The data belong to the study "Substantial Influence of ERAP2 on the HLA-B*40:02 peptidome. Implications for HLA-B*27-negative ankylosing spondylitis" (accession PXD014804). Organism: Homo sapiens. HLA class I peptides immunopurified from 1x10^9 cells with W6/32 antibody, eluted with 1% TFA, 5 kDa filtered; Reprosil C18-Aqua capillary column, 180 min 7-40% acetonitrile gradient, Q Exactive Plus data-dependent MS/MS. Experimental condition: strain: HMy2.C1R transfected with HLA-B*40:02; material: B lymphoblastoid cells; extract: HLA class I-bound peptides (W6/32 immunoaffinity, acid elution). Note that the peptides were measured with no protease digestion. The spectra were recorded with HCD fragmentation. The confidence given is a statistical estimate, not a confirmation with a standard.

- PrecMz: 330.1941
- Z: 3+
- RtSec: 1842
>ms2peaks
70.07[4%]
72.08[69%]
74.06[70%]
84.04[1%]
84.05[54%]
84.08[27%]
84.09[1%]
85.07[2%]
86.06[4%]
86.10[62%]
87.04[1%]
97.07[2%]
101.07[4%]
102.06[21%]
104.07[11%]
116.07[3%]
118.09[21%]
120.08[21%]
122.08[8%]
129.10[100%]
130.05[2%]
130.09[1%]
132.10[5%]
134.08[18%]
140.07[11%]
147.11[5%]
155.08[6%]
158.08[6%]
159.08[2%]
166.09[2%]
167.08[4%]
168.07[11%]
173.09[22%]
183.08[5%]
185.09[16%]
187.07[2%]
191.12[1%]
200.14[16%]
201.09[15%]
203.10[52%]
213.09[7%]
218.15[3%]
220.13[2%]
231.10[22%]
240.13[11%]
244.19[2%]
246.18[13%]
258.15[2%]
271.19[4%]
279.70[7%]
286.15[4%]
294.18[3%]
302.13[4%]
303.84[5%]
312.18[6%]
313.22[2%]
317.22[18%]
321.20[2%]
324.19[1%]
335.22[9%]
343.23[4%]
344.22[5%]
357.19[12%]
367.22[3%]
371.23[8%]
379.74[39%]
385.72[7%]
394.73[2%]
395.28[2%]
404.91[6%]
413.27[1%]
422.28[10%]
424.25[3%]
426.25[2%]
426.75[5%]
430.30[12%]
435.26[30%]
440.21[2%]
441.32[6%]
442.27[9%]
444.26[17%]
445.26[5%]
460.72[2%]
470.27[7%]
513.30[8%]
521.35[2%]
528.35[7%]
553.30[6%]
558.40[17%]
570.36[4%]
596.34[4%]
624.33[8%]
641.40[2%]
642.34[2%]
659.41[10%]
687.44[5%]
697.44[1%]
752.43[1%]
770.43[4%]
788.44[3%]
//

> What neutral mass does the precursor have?
Applying (m/z − 1.00728) × 3 yields 987.560 Da.

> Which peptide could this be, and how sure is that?
TEAEKIAKV (firm)

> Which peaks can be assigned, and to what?
118.09,y1
246.18,y2
317.22,y3
430.30,y4
558.40,y5
279.70,y5(2+)
687.44,y6
344.22,y6(2+)
379.74,y7(2+)
444.26,y8(2+)
231.10,b2
302.13,b3
271.19,y5-17(2+)
335.22,y6-18(2+)
371.23,y7-17(2+)
435.26,y8-18(2+)
213.09,b2-18
74.06,a1
203.10,a2
324.19,p-18(3+)
173.09,int EA-28
183.08,int EA-18
200.14,int AK
201.09,int EA
240.13,int EK-18
258.15,int EK
313.22,int KIA
441.32,int KIAK
442.27,int AEKI
72.08,immonium V
84.05,immonium E-18
84.08,immonium K-17
86.10,immonium L/I
102.06,immonium E

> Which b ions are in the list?
b2 and b3.